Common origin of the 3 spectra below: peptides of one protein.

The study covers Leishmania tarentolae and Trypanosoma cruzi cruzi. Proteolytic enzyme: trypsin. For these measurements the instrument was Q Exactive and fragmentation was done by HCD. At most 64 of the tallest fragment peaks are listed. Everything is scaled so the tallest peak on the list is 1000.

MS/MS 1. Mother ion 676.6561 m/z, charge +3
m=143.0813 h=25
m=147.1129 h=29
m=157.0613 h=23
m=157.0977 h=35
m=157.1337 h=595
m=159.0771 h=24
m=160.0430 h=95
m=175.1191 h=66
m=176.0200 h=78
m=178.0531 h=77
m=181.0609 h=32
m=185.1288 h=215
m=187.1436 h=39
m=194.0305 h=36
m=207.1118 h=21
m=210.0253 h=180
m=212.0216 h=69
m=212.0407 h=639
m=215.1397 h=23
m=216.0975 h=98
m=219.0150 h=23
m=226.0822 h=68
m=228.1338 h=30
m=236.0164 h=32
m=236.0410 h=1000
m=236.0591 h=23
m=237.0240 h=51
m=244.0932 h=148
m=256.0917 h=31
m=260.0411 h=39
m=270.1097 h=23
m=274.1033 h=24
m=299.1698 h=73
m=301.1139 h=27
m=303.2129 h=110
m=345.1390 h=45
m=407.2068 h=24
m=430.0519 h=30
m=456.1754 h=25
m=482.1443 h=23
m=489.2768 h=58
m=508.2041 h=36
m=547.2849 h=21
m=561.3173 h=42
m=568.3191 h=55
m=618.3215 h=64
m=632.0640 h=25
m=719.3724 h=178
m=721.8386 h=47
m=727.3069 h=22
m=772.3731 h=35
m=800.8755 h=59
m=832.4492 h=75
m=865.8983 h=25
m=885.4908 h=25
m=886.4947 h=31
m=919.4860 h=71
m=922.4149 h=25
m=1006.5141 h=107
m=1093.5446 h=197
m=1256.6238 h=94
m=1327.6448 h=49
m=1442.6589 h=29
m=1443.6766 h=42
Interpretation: ALNEGTDAYSSSLTEADRK (0.99)
Peaks accounted for:
147.11 → y1
157.13 → a2
185.13 → b2
256.09 → int(GTD-H2O)
274.10 → int(GTD)
299.17 → b3
301.11 → int(NEG)
303.21 → y2
345.14 → int(GTDA)
489.28 → y4
547.28 → y10++
618.32 → y5
719.37 → y6
721.84 → y13++
772.37 → y14++
800.88 → y15++
832.45 → y7
919.49 → y8
922.41 → y17++
1006.51 → y9
1093.54 → y10
1256.62 → y11
1327.64 → y12
1442.66 → y13

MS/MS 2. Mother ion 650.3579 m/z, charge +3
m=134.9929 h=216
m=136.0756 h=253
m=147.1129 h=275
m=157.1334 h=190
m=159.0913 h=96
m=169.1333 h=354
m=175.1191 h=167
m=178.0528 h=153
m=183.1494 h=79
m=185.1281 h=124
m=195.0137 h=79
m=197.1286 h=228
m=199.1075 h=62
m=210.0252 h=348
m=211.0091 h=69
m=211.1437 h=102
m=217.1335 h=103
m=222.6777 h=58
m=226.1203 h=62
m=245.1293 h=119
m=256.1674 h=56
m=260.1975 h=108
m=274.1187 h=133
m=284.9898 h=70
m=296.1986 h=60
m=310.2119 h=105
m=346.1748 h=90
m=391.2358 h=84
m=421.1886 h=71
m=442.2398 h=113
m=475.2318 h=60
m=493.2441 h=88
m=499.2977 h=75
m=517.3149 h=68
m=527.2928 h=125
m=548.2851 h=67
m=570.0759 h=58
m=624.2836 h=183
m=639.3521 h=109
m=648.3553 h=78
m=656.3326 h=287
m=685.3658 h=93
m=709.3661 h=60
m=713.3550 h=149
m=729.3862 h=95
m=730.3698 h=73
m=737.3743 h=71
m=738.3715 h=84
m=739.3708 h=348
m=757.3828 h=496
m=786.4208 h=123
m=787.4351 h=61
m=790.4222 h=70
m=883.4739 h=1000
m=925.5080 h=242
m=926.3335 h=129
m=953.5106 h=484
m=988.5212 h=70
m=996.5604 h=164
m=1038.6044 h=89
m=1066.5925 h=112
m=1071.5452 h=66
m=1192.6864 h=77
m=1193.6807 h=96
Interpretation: AREAVETPVLPFTFMLK (0.99)
Peaks accounted for:
147.11 → y1
169.13 → int(PV-CO)
183.15 → int(LP-CO)
197.13 → int(PV)
199.11 → int(TP)
211.14 → int(LP)
217.13 → int(PF-CO)
245.13 → int(PF)
260.20 → y2
310.21 → int(PVL)
346.17 → int(PFT)
391.24 → y3
442.24 → y7++
493.24 → int(PFTF)
499.30 → a5
527.29 → b5
624.28 → int(PFTFM)
639.35 → y5
656.33 → b6
729.39 → a7
739.37 → b7-H2O
757.38 → b7
786.42 → y6
883.47 → y7
925.51 → a9
953.51 → b9
996.56 → y8
1066.59 → b10
1192.69 → y10
1193.68 → y10 isotope

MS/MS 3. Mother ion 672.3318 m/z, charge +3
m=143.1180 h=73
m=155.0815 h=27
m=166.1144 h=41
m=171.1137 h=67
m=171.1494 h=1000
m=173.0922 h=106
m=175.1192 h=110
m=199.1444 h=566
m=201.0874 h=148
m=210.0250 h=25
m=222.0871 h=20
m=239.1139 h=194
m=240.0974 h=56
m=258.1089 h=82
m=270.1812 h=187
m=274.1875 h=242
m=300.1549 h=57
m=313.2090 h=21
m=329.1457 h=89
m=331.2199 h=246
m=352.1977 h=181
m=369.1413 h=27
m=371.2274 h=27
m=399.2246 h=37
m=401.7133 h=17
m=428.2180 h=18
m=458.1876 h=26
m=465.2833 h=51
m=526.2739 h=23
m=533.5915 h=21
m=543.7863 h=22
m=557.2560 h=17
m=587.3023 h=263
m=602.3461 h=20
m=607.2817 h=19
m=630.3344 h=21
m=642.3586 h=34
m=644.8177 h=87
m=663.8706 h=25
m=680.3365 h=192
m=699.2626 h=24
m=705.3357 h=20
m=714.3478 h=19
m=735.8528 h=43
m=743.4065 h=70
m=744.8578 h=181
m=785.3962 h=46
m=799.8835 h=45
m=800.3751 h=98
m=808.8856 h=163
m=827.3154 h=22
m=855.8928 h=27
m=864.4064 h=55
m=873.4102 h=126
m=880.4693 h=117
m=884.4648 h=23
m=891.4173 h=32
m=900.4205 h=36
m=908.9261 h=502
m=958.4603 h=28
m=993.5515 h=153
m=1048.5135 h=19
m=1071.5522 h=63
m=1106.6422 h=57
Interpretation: VVAEQEADSNAVATSPDRR (0.99)
Peaks accounted for:
143.12 → int(VA-CO)
155.08 → int(AT-H2O)
166.11 → y2++
171.11 → int(VA)
171.15 → a2
173.09 → int(AT)
175.12 → y1
199.14 → b2
201.09 → int(AE)
240.10 → int(EQ-H2O)
258.11 → int(EQ)
270.18 → b3
300.15 → int(VAE)
313.21 → y2-H2O
329.15 → int(AEQ)
331.22 → y2
371.23 → a4
399.22 → b4
401.71 → y7++
428.22 → int(VAEQ)
458.19 → int(AEQE)
526.27 → y4-NH3
543.79 → y10++
587.30 → y11++
630.33 → y5
644.82 → y12++
680.34 → y13++
714.35 → y6-NH3
735.85 → y14-H2O++
744.86 → y14++
785.40 → y7-NH3
799.88 → y15-H2O++
800.38 → y15-NH3++
808.89 → y15++
864.41 → y16-H2O++
873.41 → y16++
884.46 → y8-NH3
900.42 → y17-NH3++
908.93 → y17++
958.46 → y18++
Apparently also in the isolation window: THIIHTGPVDVR (2+, m/z 672.87): b2 239.11, y2 274.19, b3 352.20, b4 465.28, b5 602.35, y6 642.36, y7 743.41, y8 880.47, y9 993.55

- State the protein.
  Uncharacterized protein (LtaPh_3614700, A0A640KW39, Leishmania tarentolae).

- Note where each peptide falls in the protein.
  VVAEQEADSNAVATSPDRR (127-145), ALNEGTDAYSSSLTEADRK (431-449), AREAVETPVLPFTFMLK (457-473).

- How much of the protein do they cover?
  Covered residues: 55/489 (11%).